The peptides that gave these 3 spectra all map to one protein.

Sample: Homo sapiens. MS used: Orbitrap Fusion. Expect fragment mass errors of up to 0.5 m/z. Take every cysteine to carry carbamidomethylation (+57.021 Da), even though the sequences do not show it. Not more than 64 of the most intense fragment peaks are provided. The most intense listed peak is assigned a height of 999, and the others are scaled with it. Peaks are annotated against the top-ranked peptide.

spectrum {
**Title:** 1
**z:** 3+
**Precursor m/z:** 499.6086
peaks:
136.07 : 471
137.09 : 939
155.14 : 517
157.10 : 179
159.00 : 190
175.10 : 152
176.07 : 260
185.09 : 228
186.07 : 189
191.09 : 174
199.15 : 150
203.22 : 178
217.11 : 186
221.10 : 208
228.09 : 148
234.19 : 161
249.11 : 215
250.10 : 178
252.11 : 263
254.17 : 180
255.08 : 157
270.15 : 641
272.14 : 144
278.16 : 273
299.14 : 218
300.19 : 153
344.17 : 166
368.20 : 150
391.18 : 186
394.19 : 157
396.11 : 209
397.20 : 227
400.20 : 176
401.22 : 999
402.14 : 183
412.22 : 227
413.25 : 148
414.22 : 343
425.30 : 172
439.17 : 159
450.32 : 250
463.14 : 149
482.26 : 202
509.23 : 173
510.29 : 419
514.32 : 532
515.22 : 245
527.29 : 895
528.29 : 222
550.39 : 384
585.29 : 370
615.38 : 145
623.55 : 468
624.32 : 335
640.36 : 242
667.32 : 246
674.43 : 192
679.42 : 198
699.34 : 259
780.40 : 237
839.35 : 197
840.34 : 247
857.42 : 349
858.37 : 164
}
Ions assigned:
155.14: y1 +K(+8)
270.15: y2 +D
401.22: y3 +M
514.32: y4 +I
585.29: y5 +A
699.34: y6 +N
857.42: y8 +GT
414.22: b3 +K(+8)YN
527.29: b4 +I
640.36: b5 +L
137.09: y1-H2O
252.11: y2-H2O
397.20: b3-NH3
510.29: b4-NH3
679.42: b6-H2O
780.40: b7-H2O
272.14: a2
136.07: immonium Y
402.14: y3 iso1
515.22: y4 iso1
528.29: b4 iso1
858.37: y8 iso1
Candidates:
1. K(+8)YNILGTNAIMDK(+8) [0.99]

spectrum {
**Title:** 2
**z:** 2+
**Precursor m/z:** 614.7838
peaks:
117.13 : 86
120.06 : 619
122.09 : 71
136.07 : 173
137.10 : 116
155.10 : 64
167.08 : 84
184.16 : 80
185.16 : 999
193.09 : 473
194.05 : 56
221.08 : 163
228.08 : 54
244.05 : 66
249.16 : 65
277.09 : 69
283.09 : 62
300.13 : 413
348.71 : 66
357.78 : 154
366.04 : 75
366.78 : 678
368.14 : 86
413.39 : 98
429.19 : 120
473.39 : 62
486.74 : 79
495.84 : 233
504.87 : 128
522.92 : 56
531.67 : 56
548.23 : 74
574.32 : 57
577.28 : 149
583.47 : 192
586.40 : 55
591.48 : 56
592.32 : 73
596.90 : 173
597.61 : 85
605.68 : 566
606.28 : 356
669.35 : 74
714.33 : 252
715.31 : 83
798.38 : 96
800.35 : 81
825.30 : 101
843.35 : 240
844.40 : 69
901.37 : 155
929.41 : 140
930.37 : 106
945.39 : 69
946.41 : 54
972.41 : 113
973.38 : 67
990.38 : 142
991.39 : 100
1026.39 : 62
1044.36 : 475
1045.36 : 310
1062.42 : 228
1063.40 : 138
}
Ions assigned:
185.16: y1 +R(+10)
300.13: y2 +D
429.19: y3 +E
366.78: y5++ +HR(+10)
504.87: y7++ +FE
586.40: y8++ +Y
221.08: b2 +GY
368.14: b3 +F
800.35: b6 +EHR(+10)
929.41: b7 +E
1044.36: b8 +D
167.08: y1-H2O
283.09: y2-NH3
714.33: y5-H2O
357.78: y5-H2O++
843.35: y6-H2O
990.38: y7-H2O
495.84: y7-H2O++
1026.39: b8-H2O
193.09: a2
901.37: a7
577.28: y4-H2O or y8-H2O++
605.68: parent-H2O++
120.06: immonium F
136.07: immonium Y
930.37: b7 iso1
991.39: y7-H2O iso1
1045.36: b8 iso1
Candidates:
1. GYFEHR(+10)EDR(+10) [0.99]

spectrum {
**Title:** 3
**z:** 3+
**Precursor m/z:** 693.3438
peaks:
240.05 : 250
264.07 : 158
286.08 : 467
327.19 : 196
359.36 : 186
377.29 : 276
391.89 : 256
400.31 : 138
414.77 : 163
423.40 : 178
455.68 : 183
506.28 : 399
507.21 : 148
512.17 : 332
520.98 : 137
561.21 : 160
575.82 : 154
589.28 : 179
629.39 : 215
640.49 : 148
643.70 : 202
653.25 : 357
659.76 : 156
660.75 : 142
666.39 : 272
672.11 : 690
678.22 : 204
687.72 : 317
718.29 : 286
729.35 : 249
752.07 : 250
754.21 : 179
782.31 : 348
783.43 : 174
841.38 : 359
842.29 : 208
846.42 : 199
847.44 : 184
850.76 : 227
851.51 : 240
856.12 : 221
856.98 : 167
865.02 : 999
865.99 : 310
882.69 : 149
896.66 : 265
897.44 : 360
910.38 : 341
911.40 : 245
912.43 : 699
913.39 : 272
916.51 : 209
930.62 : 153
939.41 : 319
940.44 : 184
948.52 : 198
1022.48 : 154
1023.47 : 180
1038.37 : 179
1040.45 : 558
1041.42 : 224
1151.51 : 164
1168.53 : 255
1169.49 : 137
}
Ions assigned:
286.08: y2 +MK(+8)
512.17: y4 +PE
678.22: y5 +R(+10)
841.38: y6 +Y
912.43: y7 +A
1040.45: y8 +Q
520.98: y8++
1168.53: y9 +Q
851.51: y13++
264.07: b2 +R(+10)P
377.29: b3 +L
506.28: b4 +E
653.25: b5 +M(ox)
327.19: b5++
782.31: b6 +E
391.89: b6++
910.38: b7 +Q
455.68: b7++
1038.37: b8 +Q
1022.48: y8-H2O
1023.47: y8-NH3
1151.51: y9-NH3
507.21: b4 iso1
783.43: b6 iso1
842.29: y6 iso1
911.40: b7 iso1
913.39: y7 iso1
1041.42: y8 iso1
1169.49: y9 iso1
Candidates:
1. R(+10)PLEM(ox)EQQQAYR(+10)PEMK(+8) [0.99]

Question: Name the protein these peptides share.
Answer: Heterogeneous nuclear ribonucleoprotein U-like protein 1 (HNRNPUL1, Q9BUJ2).

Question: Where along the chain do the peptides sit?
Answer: RPLEMEQQQAYRPEMK (127-142), GYFEHREDR (182-190), KYNILGTNAIMDK (449-461).

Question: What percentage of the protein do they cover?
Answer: Coverage 4% (38/856 residues).